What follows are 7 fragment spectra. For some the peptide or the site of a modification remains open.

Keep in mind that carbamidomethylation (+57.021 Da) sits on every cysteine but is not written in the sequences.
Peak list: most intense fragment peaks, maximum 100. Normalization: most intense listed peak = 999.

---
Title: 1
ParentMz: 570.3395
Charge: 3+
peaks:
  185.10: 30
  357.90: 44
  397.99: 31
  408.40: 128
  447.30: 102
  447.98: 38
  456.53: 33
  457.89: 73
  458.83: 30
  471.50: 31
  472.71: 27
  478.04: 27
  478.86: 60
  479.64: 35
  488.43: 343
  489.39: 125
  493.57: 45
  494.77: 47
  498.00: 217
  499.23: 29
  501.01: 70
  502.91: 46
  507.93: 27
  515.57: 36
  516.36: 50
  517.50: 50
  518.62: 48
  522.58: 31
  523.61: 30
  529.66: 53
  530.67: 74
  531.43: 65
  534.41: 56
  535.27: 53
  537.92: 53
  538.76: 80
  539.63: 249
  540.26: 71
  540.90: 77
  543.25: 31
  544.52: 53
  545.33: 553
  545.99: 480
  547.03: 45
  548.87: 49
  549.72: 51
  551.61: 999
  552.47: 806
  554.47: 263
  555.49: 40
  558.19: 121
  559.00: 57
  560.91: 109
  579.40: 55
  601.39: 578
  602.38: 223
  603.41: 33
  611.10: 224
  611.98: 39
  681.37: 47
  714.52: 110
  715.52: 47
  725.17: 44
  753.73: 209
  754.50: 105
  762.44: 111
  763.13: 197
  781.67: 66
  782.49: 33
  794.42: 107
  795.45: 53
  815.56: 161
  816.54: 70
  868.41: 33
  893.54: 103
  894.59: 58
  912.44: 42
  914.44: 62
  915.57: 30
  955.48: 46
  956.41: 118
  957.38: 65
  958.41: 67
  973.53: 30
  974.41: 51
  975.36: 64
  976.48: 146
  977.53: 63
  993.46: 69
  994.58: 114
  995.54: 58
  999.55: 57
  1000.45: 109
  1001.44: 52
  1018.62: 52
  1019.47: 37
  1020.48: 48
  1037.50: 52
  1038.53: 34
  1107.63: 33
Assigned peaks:
y4	488.43
y5 +L	601.39
y6 +L	714.52
y7 +T	815.56
y7^2	408.40
y8^2 +V	457.89
y14^2	762.44
b2 +AI	185.10
b7	681.37
b8 +L	794.42
b9 +V	893.54
b9^2	447.30
b10 +T	994.58
b10^2	498.00
b11 +L	1107.63
b11^2	554.47
b12^2 +L	611.10
b11-H2O^2	545.33
y4 iso1	489.39
y5 iso1	602.38
y6 iso1	715.52
b8 iso1	795.45
y7 iso1	816.54
b9 iso1	894.59
b10 iso1	995.54
Match: AIGPQDVLVTLLNNLK picked at isotope +1
Confidence: 90%

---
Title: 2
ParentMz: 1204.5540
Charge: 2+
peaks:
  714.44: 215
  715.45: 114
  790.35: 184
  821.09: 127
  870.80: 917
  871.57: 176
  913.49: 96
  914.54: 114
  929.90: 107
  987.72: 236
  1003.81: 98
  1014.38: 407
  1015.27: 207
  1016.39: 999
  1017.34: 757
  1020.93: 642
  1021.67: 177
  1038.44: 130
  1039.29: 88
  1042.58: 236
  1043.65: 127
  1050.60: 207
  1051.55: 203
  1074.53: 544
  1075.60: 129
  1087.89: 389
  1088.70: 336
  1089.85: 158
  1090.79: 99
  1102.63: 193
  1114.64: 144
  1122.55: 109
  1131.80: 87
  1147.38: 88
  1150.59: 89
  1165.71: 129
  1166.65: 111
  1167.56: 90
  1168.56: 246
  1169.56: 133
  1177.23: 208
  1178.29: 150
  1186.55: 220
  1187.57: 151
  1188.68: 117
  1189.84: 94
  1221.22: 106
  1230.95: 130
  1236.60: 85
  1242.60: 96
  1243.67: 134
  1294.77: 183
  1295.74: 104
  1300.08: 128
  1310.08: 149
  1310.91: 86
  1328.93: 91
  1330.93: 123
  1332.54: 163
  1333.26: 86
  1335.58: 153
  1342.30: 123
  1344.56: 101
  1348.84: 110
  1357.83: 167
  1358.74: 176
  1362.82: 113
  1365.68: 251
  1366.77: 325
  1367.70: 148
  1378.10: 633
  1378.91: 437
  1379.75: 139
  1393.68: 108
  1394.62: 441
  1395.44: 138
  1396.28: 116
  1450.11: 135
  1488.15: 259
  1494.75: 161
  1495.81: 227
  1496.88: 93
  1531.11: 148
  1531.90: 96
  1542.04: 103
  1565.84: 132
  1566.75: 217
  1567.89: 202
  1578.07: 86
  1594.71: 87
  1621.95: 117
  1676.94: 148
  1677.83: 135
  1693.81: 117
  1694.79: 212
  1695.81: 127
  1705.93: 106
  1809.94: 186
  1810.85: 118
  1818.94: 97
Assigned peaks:
y7	790.35
y9 +ME	1050.60
y10 +D	1165.71
y11 +E	1294.77
y12 +A	1365.68
y13 +E	1494.75
y14 +A	1565.84
y15 +Q	1693.81
b6	714.44
b8 +QA	913.49
b9 +E	1042.58
b11 +AE	1242.60
b12 +D	1357.83
b19^2	1074.53
b6 iso1	715.45
b9 iso1	1043.65
y10 iso1	1166.65
y11 iso1	1295.74
b12 iso1	1358.74
Match: KVEELDQAEAEDMEAEMAQLK picked at isotope +1
Confidence: 90%
Close rivals: KVEELDQ[+0.9840]AEAEDMEAEMAQLK (5%)
A deamidated peptide is hard to tell from a heavier isotope of the unmodified one.

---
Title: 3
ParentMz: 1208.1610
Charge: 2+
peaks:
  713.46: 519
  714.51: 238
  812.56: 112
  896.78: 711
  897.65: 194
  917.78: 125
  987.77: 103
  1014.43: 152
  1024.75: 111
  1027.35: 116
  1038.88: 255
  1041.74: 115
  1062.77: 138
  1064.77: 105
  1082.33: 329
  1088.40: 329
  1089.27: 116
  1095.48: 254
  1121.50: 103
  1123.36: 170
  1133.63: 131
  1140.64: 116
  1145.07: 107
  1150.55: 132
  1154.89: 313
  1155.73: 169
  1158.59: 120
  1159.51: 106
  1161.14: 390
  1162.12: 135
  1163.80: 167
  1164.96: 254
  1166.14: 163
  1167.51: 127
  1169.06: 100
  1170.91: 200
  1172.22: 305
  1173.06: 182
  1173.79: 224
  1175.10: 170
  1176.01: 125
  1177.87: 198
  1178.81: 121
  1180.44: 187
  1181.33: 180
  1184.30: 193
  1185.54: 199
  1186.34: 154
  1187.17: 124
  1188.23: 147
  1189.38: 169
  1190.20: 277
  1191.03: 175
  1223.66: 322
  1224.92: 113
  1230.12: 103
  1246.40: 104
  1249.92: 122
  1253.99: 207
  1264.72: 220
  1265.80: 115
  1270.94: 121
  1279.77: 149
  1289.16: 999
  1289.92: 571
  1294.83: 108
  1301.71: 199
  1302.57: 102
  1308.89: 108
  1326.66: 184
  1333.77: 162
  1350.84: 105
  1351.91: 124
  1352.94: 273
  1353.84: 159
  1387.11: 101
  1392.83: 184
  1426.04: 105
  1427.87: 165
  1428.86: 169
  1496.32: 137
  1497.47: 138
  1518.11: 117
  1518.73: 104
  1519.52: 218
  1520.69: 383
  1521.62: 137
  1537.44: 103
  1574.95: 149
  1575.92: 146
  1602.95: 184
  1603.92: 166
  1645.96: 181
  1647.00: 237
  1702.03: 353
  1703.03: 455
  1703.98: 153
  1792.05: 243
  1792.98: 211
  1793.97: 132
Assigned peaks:
y7	713.46
y8 +V	812.56
y10 +HL	1062.77
y11 +T	1163.80
y12 +T	1264.72
y13 +Y	1427.87
y14 +F	1574.95
y15 +A	1645.96
b9	987.77
b10 +Y	1150.55
b12 +TT	1352.94
b14 +HL	1602.95
b15 +V	1702.03
b10-NH3	1133.63
y7 iso1	714.51
y12 iso1	1265.80
b12 iso1	1353.84
y13 iso1	1428.86
y14 iso1	1575.92
b14 iso1	1603.92
b15 iso1	1703.03
Match: VTLQDLVAFYTTHLVPTAPTAR picked at isotope +1
Confidence: 80%

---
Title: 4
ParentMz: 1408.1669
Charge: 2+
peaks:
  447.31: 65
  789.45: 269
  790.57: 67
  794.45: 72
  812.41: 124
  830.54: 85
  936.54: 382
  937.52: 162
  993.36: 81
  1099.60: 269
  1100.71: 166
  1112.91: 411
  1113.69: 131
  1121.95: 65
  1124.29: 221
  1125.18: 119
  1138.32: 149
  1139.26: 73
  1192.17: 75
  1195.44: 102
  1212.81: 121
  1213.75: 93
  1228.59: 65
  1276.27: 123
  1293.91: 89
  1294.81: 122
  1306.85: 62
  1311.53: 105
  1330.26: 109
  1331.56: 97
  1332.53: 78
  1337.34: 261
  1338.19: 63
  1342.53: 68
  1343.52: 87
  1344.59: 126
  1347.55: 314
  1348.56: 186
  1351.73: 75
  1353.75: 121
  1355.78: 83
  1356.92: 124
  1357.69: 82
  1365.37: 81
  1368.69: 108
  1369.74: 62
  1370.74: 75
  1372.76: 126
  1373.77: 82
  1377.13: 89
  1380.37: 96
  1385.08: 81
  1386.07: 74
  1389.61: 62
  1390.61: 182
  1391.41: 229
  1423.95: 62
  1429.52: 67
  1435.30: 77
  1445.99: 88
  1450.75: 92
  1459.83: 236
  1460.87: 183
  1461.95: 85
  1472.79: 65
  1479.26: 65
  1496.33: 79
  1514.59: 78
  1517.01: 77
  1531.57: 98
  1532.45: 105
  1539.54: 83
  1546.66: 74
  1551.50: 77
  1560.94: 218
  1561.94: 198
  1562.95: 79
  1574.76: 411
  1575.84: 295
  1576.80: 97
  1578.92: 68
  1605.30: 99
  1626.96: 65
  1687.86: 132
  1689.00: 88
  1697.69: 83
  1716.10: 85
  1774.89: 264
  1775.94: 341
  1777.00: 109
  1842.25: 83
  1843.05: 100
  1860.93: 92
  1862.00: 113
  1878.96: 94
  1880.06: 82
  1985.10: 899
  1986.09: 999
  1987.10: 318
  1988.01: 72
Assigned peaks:
y4	447.31
y8	789.45
y9 +F	936.54
y10 +Y	1099.60
y11 +L	1212.81
y12 +C	1372.76
y13 +S	1459.83
y14 +D	1574.76
y15 +I	1687.86
y16 +S	1774.89
y18 +PL	1985.10
y25^2	1293.91
b9	830.54
b14	1355.78
b18	1878.96
y21-H2O^2	1112.91
b9-H2O	812.41
b18-H2O	1860.93
y8 iso1	790.57
y9 iso1	937.52
y10 iso1	1100.71
y11 iso1	1213.75
y12 iso1	1373.77
y13 iso1	1460.87
y14 iso1	1575.84
y15 iso1	1689.00
y16 iso1	1775.94
b18-H2O iso1	1862.00
b18 iso1	1880.06
y18 iso1	1986.09
Match: VEASADGSLPLSIDSCLYFGGLDQGSR picked at isotope +1
Confidence: 99%

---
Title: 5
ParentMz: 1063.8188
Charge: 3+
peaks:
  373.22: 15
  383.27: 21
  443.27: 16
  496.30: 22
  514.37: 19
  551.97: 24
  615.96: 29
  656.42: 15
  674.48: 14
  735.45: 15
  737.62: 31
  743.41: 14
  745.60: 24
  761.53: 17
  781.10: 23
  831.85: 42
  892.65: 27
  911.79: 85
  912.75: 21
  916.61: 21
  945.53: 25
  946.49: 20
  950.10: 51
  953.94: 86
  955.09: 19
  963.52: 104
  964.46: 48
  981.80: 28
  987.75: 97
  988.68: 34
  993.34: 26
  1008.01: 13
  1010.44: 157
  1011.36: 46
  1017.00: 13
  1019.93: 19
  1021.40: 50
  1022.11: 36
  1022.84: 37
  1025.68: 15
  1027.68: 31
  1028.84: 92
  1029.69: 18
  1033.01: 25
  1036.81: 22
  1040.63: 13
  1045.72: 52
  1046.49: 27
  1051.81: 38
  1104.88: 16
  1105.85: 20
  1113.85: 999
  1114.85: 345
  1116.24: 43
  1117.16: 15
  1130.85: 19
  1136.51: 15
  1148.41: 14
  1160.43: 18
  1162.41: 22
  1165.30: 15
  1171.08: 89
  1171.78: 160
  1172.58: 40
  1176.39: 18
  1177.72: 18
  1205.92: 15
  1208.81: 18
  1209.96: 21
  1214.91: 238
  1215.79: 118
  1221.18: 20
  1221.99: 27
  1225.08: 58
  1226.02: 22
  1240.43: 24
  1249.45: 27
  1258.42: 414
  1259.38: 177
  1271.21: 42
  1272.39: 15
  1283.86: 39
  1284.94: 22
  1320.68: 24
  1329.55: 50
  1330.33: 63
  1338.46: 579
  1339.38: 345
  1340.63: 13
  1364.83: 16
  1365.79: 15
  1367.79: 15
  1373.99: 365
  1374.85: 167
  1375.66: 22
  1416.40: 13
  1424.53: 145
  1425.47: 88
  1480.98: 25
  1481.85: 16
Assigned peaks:
y6	745.60
y9^2 +LED	551.97
y14^2	831.85
y15^2 +C	911.79
y17^2 +GY	1022.11
y19^2 +PS	1113.85
y20^2 +D	1171.78
y21^2 +S	1214.91
y22^2 +S	1258.42
y23^2 +C	1338.46
y25^2 +TA	1424.53
y26^3 +L	987.75
b9	963.52
b5-H2O	496.30
y24^2 or b25^2	1373.99
b9 iso1	964.46
Match: LDLTACSSDPSGYCTSGWQ[+0.9840]LEDMLGLRR
Confidence: 60%
Close rivals: LDLTACSSDPSGYCTSGWQLEDMLGLRR picked at isotope +1 (25%)
A deamidated peptide is hard to tell from a heavier isotope of the unmodified one.

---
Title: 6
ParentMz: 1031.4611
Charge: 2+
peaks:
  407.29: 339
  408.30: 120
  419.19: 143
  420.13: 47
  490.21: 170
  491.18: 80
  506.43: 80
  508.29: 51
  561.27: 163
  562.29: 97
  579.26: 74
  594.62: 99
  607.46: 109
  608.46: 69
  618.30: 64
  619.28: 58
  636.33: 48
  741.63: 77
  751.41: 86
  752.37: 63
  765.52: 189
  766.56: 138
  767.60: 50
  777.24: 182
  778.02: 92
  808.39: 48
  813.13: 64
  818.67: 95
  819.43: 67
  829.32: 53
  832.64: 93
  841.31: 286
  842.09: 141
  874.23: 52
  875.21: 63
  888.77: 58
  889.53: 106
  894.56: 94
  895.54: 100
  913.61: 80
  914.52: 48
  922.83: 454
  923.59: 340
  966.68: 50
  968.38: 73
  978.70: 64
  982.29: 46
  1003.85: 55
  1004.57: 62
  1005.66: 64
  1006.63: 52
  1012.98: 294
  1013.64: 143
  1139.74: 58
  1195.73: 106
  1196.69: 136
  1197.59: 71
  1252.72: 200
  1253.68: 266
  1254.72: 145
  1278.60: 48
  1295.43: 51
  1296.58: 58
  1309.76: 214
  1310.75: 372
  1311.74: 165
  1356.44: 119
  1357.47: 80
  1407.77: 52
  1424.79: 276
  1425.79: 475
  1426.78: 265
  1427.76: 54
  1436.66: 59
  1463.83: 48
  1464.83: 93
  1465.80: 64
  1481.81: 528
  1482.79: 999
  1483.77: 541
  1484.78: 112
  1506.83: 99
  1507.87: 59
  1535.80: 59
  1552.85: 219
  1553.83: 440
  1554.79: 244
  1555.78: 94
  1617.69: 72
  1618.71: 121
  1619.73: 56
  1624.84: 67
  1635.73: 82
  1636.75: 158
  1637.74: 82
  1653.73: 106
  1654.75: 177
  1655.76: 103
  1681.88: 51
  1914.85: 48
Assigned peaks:
y5	508.29
y6 +A	579.26
y8 +GD	751.41
y9 +G	808.39
b12	968.38
b14 +RA	1195.73
b15 +G	1252.72
b16 +G	1309.76
b18 +GD	1481.81
b19 +A	1552.85
b19^2	777.24
y6-H2O	561.27
y20-NH3	1635.73
b11-NH3	894.56
b18-H2O	1463.83
b18-NH3	1464.83
b19-NH3	1535.80
b18-NH3 iso1	1465.80
Match: RHGGSGGGSGTGRAGGGDASGCGK picked at isotope +2
Confidence: 45%

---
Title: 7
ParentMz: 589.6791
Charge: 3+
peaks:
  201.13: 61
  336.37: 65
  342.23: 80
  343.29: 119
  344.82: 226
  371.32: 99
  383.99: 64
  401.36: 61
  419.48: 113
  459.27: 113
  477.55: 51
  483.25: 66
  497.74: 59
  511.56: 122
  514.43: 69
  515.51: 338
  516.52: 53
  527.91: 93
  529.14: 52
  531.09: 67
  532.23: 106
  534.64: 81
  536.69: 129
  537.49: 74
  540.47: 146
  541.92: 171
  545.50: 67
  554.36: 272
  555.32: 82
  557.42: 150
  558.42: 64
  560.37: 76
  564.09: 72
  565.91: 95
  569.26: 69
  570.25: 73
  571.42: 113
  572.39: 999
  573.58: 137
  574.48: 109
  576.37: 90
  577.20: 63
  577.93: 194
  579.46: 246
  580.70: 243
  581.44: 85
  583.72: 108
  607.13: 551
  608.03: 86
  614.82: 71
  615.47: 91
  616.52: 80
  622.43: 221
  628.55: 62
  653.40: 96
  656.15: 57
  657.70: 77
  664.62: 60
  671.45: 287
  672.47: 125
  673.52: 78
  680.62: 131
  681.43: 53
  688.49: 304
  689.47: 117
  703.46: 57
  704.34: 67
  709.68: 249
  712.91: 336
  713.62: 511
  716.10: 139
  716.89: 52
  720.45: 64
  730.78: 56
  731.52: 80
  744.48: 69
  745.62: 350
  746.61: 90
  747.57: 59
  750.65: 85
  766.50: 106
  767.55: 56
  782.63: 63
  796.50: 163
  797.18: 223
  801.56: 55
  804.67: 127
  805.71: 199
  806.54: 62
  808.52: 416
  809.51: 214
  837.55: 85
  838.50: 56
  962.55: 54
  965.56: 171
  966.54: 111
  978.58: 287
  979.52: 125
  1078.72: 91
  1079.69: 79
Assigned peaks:
y5	688.49
y5^2	344.82
y6 +L	801.56
y9^2 +LAQ	557.42
y10^2 +V	607.13
y11^2 +D	664.62
y12^2 +P	712.91
y13^3 +R	527.91
y14^3 +N	565.91
b3 +ANR	342.23
b5 +PD	554.36
b6 +V	653.40
b7 +L	766.50
b7^2	383.99
b8 +A	837.55
b8^2	419.48
b9 +Q	965.56
b10 +L	1078.72
b14^2	796.50
y5-NH3	671.45
prec-H2O^3	583.72
b5 iso1	555.32
y5-NH3 iso1	672.47
y5 iso1	689.47
b7 iso1	767.55
b8 iso1	838.50
b9 iso1	966.54
b10 iso1	1079.69
Match: ANRPDVLAQLPFLRR picked at isotope +1
Confidence: 99%

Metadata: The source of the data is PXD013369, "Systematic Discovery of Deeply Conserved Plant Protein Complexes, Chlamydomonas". Sample organism: Chlamydomonas reinhardtii. Recorded for this sample: run type: fraction series; strain: UTEX 2337 (cell wall-less); material: whole cells; extract: nuclear extract (CelLytic PN kit); method: size exclusion fractionation (BioSep-SEC-s4000), Orbitrap Fusion; fraction: 27. Proteins were cut into peptides with trypsin. Fragment masses are of low resolution, good to about 0.5 m/z.